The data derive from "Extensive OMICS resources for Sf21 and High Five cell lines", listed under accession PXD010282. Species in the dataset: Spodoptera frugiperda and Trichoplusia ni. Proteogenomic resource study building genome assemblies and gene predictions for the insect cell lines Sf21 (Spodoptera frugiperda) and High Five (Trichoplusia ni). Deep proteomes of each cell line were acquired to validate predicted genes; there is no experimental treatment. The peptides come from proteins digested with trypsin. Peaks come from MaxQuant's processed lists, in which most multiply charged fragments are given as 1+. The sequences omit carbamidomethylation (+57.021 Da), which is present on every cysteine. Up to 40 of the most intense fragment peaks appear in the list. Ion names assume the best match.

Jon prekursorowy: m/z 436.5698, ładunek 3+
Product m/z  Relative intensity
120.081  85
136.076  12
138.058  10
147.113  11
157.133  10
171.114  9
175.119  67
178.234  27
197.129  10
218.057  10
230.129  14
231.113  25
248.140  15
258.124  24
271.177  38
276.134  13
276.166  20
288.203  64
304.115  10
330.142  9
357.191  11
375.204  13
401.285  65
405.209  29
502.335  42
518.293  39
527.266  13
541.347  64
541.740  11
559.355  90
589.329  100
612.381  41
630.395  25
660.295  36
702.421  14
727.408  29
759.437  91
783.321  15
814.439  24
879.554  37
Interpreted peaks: 175.119 y1; 288.203 y2; 401.285 y3; 502.335 y4; 559.355 y5; 630.395 y6; 276.134 b2; 375.204 b3; 271.177 y2-NH3; 541.347 y5-H2O; 612.381 y6-H2O; 727.408 y7-H2O; 814.439 y8-H2O; 258.124 b2-H2O; 357.191 b3-H2O; 660.295 b6-H2O; 248.140 a2; 304.115 internal TSD; 120.081 imm. F
Suggested sequence: QFVTSDAGTIIR (0.99)
Share of listed intensity explained: 59%; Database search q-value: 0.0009